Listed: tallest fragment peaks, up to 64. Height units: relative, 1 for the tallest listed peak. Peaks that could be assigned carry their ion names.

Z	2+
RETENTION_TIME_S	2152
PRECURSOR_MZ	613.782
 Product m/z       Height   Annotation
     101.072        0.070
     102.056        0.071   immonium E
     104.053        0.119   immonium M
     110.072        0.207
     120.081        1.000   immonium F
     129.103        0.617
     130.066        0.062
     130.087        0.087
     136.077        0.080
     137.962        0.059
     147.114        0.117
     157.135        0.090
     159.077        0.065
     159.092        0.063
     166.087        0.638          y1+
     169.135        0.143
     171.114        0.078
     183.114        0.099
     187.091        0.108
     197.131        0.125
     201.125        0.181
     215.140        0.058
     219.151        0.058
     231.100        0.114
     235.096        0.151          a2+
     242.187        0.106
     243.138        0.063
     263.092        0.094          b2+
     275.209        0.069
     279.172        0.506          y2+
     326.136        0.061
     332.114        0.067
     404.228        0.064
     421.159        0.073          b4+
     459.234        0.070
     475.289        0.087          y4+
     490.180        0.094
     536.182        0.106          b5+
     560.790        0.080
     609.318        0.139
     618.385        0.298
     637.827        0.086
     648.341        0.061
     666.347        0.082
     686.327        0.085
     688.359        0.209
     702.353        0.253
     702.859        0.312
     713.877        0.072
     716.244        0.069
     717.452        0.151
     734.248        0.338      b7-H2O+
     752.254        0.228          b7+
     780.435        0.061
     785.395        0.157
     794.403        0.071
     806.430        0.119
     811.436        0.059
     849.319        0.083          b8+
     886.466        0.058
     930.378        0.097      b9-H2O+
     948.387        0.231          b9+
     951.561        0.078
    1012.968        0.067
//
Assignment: MMASDESPVLF
Posterior probability: 99%
PTMs: none; Calculated monoisotopic mass: 1225.5359 Da; Protein: Universal stress protein (DEACI_0569, A0A8S0X3B0); Position in protein: 213-223; Organism: Acididesulfobacillus acetoxydans; Residues the ladder does not order: A3-S4, E6-S7

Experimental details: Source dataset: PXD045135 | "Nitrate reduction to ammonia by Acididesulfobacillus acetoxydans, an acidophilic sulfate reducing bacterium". Source species: Acididesulfobacillus acetoxydans. Sample details: strain: DSM 29876; material: cells; medium: anoxic basal medium with glycerol and yeast extract; time: mid-exponential phase; treatment: sulfate as electron acceptor (20 mM sulfate). Enzyme: trypsin. Fragment spectra were generated by HCD and measured on Orbitrap Exploris 480.